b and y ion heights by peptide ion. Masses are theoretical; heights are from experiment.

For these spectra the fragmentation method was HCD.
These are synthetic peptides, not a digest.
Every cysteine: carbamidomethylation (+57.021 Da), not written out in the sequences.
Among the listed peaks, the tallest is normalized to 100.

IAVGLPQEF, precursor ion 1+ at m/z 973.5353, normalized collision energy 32
• 166.09, int 4 = y1
• 185.13, int 2 = b2
• 284.20, int 7 = b3
• 295.13, int 1 = y2
• 341.22, int 18 = b4
• 423.19, int 5 = y3
• 454.30, int 5 = b5
• 520.24, int 100 = y4
• 633.32, int 4 = y5
• 789.41, int 2 = y7

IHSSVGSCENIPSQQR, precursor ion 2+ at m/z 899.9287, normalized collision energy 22
• 251.15, int 46 = b2
• 524.28, int 30 = b5
• 615.32, int 100 = y5
• 774.86, int 17 = y14²⁺
• 842.45, int 14 = y7
• 843.39, int 38 = y15²⁺
• 1071.45, int 16 = b10
• 1184.54, int 94 = b11
• 1275.57, int 41 = y11
• 1461.68, int 19 = y13
• 1548.71, int 44 = y14

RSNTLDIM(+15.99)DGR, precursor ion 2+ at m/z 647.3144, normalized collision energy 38
• 175.12, int 11 = y1
• 232.14, int 100 = y2
• 244.14, int 4 = b2
• 344.17, int 2 = b6²⁺
• 347.17, int 4 = y3
• 358.18, int 1 = b3
• 459.23, int 3 = b4
• 572.32, int 5 = b5
• 607.29, int 16 = y5
• 687.34, int 58 = b6
• 722.31, int 1 = y6
• 800.43, int 8 = b7
• 947.46, int 1 = b8
• 1062.49, int 2 = b9

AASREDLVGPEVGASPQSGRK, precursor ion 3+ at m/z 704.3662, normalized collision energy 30
• 143.08, int 5 = b2
• 147.11, int 7 = y1
• 230.11, int 4 = b3
• 336.69, int 38 = y6²⁺
• 360.24, int 3 = y3
• 372.19, int 6 = b7²⁺
• 380.21, int 20 = y7²⁺
• 415.73, int 8 = y8²⁺
• 444.24, int 20 = y9²⁺
• 447.27, int 5 = y4
• 450.23, int 5 = b9²⁺
• 493.77, int 19 = y10²⁺
• 498.76, int 3 = b10²⁺
• 563.28, int 28 = b11²⁺
• 575.33, int 6 = y5
• 606.82, int 32 = y12²⁺
• 612.81, int 9 = b12²⁺
• 630.28, int 11 = b6
• 635.33, int 31 = y13²⁺
• 641.33, int 17 = b13²⁺
• 672.38, int 68 = y6
• 743.37, int 32 = b7
• 759.41, int 48 = y7
• 830.45, int 24 = y8
• 842.44, int 91 = b8
• 887.47, int 100 = y9
• 899.46, int 69 = b9
• 986.54, int 21 = y10
• 1115.58, int 8 = y11
• 1125.55, int 46 = b11
• 1212.63, int 4 = y12
• 1224.62, int 7 = b12
• 1269.65, int 6 = y13
• 1352.68, int 6 = b14
• 1439.71, int 4 = b15

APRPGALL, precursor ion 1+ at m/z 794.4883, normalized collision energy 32
• 169.10, int 8 = b2
• 325.20, int 100 = b3
• 470.30, int 97 = y5
• 550.31, int 9 = b6
• 626.40, int 38 = y6
• 663.39, int 20 = b7
• 723.45, int 11 = y7

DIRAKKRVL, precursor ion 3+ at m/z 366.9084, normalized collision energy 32
• 132.10, int 9 = y1
• 193.11, int 4 = b3²⁺
• 229.12, int 4 = b2
• 231.17, int 3 = y2
• 258.19, int 5 = y4²⁺
• 322.23, int 5 = y5²⁺
• 357.75, int 4 = y6²⁺
• 385.22, int 25 = b3
• 387.27, int 37 = y3
• 434.78, int 11 = b7²⁺
• 435.80, int 100 = y7²⁺
• 456.26, int 5 = b4
• 492.35, int 28 = y8²⁺
• 515.37, int 79 = y4
• 584.35, int 9 = b5
• 643.46, int 9 = y5
• 714.50, int 8 = y6

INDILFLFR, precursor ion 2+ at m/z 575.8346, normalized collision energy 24
• 175.12, int 4 = y1
• 228.13, int 32 = b2
• 322.19, int 13 = y2
• 343.16, int 56 = b3
• 435.27, int 16 = y3
• 456.25, int 29 = b4
• 519.29, int 2 = y8²⁺
• 569.33, int 8 = b5
• 582.34, int 59 = y4
• 695.42, int 100 = y5
• 716.40, int 3 = b6
• 808.51, int 26 = y6
• 829.48, int 1 = b7
• 923.53, int 78 = y7
• 1037.58, int 36 = y8

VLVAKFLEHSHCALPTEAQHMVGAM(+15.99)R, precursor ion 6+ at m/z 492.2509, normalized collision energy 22
• 175.12, int 18 = y1
• 213.16, int 76 = b2
• 312.23, int 6 = b3
• 322.15, int 13 = y2
• 409.19, int 25 = y7²⁺
• 448.54, int 44 = y12³⁺
• 450.21, int 46 = y4
• 474.58, int 41 = b12³⁺
• 498.26, int 87 = b13³⁺
• 508.74, int 100 = y9²⁺
• 535.96, int 28 = b14³⁺
• 549.28, int 35 = y5
• 573.26, int 74 = y10²⁺
• 623.79, int 28 = y11²⁺
• 672.31, int 67 = y12²⁺
• 680.32, int 23 = y6
• 711.37, int 16 = b19³⁺
• 711.37, int 16 = b12²⁺
• 746.89, int 78 = b13²⁺
• 803.43, int 45 = b14²⁺

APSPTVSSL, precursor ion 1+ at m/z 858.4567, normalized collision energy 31
• 169.10, int 16 = b2
• 219.13, int 7 = y2
• 256.13, int 17 = b3
• 306.17, int 6 = y3
• 353.18, int 5 = b4
• 405.23, int 8 = y4
• 454.23, int 38 = b5
• 506.28, int 4 = y5
• 553.30, int 40 = b6
• 603.33, int 100 = y6
• 640.33, int 11 = b7
• 690.37, int 14 = y7
• 727.36, int 6 = b8
• 787.42, int 15 = y8

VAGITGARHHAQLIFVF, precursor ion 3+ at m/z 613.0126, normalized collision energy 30
• 166.09, int 54 = y1
• 171.11, int 6 = b2
• 228.13, int 5 = b3
• 265.15, int 10 = y2
• 341.22, int 1 = b4
• 500.78, int 4 = b10²⁺
• 536.29, int 8 = b11²⁺
• 600.32, int 54 = b12²⁺
• 656.87, int 100 = b13²⁺
• 713.41, int 89 = b14²⁺
• 726.43, int 3 = b8
• 748.91, int 1 = y13²⁺
• 786.94, int 56 = b15²⁺
• 805.45, int 1 = y14²⁺
• 833.96, int 2 = y15²⁺
• 836.48, int 7 = b16²⁺
• 863.48, int 4 = b9
• 1000.54, int 4 = b10
• 1071.58, int 4 = b11

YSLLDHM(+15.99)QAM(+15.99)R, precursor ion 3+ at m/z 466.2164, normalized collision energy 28
• 175.12, int 8 = y1
• 251.10, int 31 = b2
• 322.15, int 3 = y2
• 334.65, int 2 = y5²⁺
• 364.19, int 2 = b3
• 393.19, int 6 = y3
• 403.18, int 31 = y6²⁺
• 438.70, int 1 = b7²⁺
• 460.69, int 34 = y7²⁺
• 517.23, int 48 = y8²⁺
• 521.25, int 11 = y4
• 573.77, int 74 = y9²⁺
• 617.29, int 100 = y10²⁺
• 668.29, int 11 = y5
• 805.34, int 9 = y6
• 920.37, int 8 = y7
• 1033.46, int 2 = y8

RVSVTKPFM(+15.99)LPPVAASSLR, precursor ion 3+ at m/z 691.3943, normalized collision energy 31
• 175.12, int 13 = y1
• 256.18, int 2 = b2
• 288.20, int 19 = y2
• 384.74, int 4 = b7²⁺
• 400.73, int 10 = y8²⁺
• 442.28, int 5 = b4
• 449.26, int 100 = y9²⁺
• 458.27, int 6 = b8²⁺
• 531.79, int 8 = b9²⁺
• 533.30, int 3 = y5
• 543.32, int 10 = b5
• 579.32, int 4 = y11²⁺
• 588.33, int 27 = b10²⁺
• 604.34, int 10 = y6
• 636.86, int 10 = b11²⁺
• 671.42, int 21 = b6
• 685.39, int 8 = b12²⁺
• 701.38, int 7 = y13²⁺
• 703.41, int 4 = y7
• 800.46, int 38 = y8
• 897.52, int 100 = y9
• 958.54, int 3 = y18²⁺
• 1010.60, int 14 = y10
• 1157.63, int 5 = y11
• 1175.66, int 10 = b10